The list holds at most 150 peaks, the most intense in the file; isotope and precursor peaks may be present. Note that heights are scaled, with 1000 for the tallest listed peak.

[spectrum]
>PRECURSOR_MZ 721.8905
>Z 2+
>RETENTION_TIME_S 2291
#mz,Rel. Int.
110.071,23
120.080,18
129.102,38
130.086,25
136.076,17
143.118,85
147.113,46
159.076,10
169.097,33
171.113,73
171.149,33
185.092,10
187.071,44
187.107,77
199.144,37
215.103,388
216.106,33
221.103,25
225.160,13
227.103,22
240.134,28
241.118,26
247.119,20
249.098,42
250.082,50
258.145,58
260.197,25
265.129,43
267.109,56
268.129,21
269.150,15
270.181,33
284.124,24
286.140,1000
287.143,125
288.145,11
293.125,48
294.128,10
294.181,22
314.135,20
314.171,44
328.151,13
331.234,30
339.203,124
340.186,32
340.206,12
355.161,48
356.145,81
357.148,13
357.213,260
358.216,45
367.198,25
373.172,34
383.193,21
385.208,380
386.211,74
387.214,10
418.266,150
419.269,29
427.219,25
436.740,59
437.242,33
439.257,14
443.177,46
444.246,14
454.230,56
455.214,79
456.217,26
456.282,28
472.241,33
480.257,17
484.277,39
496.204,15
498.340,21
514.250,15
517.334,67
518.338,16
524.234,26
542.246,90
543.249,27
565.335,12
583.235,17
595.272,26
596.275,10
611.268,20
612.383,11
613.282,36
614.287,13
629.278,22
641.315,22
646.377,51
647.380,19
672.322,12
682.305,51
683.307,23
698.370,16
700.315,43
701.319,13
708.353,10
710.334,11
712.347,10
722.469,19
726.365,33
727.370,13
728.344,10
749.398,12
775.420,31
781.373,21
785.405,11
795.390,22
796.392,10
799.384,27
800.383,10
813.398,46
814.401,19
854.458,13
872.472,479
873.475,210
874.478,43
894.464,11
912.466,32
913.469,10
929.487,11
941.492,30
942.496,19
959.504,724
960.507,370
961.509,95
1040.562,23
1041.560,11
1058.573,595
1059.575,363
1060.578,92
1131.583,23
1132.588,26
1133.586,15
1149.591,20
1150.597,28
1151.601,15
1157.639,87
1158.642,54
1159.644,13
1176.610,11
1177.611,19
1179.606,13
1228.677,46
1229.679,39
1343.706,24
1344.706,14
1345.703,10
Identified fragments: no assignments
Leading candidate: none found
Observed mass: 1441.766 Da

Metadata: The sample analysed here came from Prevotella intermedia ATCC 25611 = DSM 20706. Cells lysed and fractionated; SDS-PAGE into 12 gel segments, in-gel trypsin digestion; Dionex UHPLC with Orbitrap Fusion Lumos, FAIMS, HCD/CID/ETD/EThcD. Recorded for this sample: strain: ATCC 25611. The sample was digested using trypsin. Recorded on Orbitrap Fusion Lumos.